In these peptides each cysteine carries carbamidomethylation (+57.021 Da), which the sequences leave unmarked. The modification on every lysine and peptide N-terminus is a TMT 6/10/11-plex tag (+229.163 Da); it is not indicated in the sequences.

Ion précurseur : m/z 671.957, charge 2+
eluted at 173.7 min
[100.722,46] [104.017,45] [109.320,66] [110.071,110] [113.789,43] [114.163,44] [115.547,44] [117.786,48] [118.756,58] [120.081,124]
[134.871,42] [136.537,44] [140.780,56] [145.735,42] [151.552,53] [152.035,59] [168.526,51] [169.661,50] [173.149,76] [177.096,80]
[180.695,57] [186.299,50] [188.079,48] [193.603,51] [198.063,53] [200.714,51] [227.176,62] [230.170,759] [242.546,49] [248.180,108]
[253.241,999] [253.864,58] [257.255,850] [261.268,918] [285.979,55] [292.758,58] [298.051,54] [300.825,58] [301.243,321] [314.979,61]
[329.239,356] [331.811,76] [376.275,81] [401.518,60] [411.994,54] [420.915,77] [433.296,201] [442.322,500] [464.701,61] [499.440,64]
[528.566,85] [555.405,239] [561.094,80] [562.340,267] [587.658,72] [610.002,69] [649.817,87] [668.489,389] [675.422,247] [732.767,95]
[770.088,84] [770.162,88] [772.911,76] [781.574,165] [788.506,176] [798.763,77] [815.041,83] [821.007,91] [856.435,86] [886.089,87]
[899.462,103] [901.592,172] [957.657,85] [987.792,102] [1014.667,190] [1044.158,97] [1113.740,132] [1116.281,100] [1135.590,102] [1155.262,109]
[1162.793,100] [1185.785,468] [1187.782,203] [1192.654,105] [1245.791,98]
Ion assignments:
376.275	y1
433.296	y2
562.340	y3
675.422	y4
788.506	y5
901.592	y6
1014.667	y7
329.239	b1
442.322	b2
555.405	b3
668.489	b4
781.574	b5
301.243	a1
230.170	whole tag
Top candidate: VLLLIEGK (99%)
Mods: only the fixed ones
Molecular formula: C58[13C]8H117N11[15N]2O15
Calculated monoisotopic mass: 1341.9001 Da
Source protein: 3'(2'),5'-bisphosphate nucleotidase 1 (MGAL_10B044150, A0A8B6HIA5)
Position in protein: 114-121
Protein's organism: Mytilus galloprovincialis
Neutral mass: 1341.899 Da
Residues whose order the peaks leave open: none

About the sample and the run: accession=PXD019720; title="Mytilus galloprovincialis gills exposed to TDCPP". The origin of the sample is Mytilus galloprovincialis. Experimental condition: run type: fraction series; material: gills; mixed conditions: control, solvent control (acetone) and TDCPP 10 µg/L at 7 and 28 days; extract: high pH reversed-phase peptide fraction; fraction: fraction 8. The digesting enzyme was trypsin. Spectra from LTQ Orbitrap Elite.